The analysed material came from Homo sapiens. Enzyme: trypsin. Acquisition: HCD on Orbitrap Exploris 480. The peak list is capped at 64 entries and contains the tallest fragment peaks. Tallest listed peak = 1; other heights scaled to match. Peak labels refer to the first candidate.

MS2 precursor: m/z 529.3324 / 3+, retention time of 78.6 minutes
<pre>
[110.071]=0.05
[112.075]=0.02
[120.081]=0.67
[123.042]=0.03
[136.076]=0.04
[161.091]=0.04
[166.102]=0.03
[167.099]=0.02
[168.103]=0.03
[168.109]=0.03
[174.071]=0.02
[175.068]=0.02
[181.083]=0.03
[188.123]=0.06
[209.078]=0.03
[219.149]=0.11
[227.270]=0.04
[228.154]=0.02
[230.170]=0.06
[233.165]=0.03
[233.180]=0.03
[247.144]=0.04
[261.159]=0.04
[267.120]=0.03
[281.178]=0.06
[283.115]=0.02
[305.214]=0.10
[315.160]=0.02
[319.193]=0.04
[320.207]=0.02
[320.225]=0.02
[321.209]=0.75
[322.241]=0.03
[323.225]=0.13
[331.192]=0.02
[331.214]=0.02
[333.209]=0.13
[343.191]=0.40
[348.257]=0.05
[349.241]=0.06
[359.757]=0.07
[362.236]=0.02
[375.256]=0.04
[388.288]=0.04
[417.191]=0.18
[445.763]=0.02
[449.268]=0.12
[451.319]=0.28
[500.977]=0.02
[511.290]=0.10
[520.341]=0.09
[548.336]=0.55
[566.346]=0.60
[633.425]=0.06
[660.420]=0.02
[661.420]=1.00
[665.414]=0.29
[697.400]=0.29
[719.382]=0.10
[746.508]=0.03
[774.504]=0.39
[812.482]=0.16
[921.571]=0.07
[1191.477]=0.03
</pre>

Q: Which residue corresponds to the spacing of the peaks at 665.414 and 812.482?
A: Taking the difference yields 147.068, in agreement with phenylalanine (F), residue mass 147.068.

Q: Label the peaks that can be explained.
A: 451.319 y1; 566.346 y2; 665.414 y3; 333.209 y3 2+; 812.482 y4; 362.236 b1; 449.268 b2; 548.336 b3; 661.420 b4; 774.504 b5; 921.571 b6; 520.341 a3; 633.425 a4; 746.508 a5; 219.149 int. FV-CO; 233.165 int. IF-CO; 247.144 int. FV; 261.159 int. IF; 120.081 immonium F; 305.214 intact tag

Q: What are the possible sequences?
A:
1. (+304.21)-GSVIIFVDK(+304.21) (99%)

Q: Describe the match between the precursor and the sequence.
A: The mass error is +1.1 ppm, as the calculated m/z is 529.3318.

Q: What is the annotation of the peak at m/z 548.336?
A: For m/z 548.336, the assignment is b3: the first 3 residues (GSV), charge 1+.